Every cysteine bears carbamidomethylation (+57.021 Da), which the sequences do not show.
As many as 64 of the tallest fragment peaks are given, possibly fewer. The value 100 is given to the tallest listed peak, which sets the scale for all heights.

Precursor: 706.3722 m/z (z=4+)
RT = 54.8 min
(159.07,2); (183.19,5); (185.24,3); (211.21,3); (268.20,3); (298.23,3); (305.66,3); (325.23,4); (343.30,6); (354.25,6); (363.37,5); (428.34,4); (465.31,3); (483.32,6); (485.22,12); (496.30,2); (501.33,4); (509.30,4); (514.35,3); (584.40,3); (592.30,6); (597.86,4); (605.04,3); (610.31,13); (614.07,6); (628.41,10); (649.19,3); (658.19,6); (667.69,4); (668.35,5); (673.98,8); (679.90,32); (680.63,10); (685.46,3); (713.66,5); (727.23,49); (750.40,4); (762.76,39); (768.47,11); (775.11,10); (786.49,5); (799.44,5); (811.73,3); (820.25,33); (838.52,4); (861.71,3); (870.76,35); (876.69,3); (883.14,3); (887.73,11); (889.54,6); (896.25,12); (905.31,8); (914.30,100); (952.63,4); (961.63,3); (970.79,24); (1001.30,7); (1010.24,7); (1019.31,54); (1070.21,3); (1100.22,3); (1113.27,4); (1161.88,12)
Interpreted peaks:
159.07 b2
325.23 b4-H2O
428.34 y3
483.32 b6-H2O
501.33 b6
679.90 y18(3+)
685.46 b8
727.23 y12(2+)
750.40 y6-H2O
762.76 y13(2+)
768.47 y6
775.11 y21(3+)
786.49 b9
820.25 y14(2+)
870.76 y15(2+)
914.30 y16(2+)
970.79 y17(2+)
1019.31 y18(2+)
1113.27 y20(2+)
1161.88 y21(2+)
Best hit: SAPSSAPSTPLSTDAPEFLVVPKDRPR (99%)
Modifications: none | Chemical formula: C124H200N34O41 | Monoisotopic mass: 2821.4610 Da | Intensity explained: 66% | Bond coverage: 13 of 26 | Protein: Cytoplasmic phosphatidylinositol transfer protein 1 (PITPNC1, A0A6J0SSS3) | Protein's organism: Pogona vitticeps | Stretches of unproven order: S1-A2, P3-A6, P16-V21, P22-D24, R25-R27

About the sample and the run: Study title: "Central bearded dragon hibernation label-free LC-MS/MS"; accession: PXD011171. Species of origin: Pogona vitticeps. Enzyme used for proteolysis: trypsin. Data were collected on Orbitrap Fusion Lumos. MS2 resolution: low (0.5 m/z tolerance).